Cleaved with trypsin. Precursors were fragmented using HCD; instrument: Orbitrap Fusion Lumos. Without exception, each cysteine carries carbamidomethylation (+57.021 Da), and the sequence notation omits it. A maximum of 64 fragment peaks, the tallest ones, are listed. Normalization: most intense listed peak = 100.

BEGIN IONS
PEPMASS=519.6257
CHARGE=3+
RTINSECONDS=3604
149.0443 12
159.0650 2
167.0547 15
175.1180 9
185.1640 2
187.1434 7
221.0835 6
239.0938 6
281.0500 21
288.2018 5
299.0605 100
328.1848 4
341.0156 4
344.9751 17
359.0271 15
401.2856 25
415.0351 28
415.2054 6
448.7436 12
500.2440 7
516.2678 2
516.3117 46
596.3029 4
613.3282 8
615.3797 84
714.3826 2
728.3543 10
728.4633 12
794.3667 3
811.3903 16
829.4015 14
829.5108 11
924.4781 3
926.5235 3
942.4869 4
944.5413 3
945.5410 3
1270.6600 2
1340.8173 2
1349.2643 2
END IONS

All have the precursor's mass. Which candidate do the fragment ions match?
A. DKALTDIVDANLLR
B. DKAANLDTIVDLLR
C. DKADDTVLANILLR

B
b and y ions matched in the spectrum: 3 for A, 14 for B and 3 for C.

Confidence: very strong
Fragment assignments: 175.1180 [y1 +R], 288.2018 [y2 +L], 401.2856 [y3 +L], 516.3117 [y4 +D], 615.3797 [y5 +V], 728.4633 [y6 +I], 829.5108 [y7 +T], 944.5413 [y8 +D], 500.2440 [b5], 613.3282 [b6 +L], 728.3543 [b7 +D], 829.4015 [b8 +T], 415.2054 [b8++], 942.4869 [b9 +I], 926.5235 [y8-H2O], 596.3029 [b6-NH3], 811.3903 [b8-H2O], 924.4781 [b9-H2O], 328.1848 [IVD internal], 945.5410 [y8 isotope]